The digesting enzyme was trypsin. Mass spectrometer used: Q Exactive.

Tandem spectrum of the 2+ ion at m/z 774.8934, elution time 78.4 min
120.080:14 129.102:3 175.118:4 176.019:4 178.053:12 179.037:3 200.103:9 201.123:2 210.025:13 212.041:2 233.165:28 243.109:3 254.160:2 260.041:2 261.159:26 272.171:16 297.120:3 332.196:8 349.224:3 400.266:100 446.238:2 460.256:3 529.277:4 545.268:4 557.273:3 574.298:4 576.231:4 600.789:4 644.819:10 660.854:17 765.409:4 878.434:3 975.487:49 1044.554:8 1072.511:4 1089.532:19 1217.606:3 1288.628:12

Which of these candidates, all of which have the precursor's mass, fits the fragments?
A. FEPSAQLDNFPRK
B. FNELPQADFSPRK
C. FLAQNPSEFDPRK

Answer: C
The matched b and y ions number 1 for A, 1 for B and 11 for C.

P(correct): 99%
Annotation: 120.080 immonium F; 129.102 y1-H2O+; 200.103 internal AQ; 233.165 a2+; 243.109 internal QN; 254.160 internal PR; 261.159 b2+; 332.196 b3+; 400.266 y3+; 460.256 b4+; 545.268 y9++; 557.273 b5-NH3+; 574.298 b5+; 576.231 internal PSEFD; 600.789 y10-NH3++; 644.819 y11++; 878.434 y7+; 975.487 y8+; 1072.511 y9-NH3+; 1089.532 y9+; 1288.628 y11+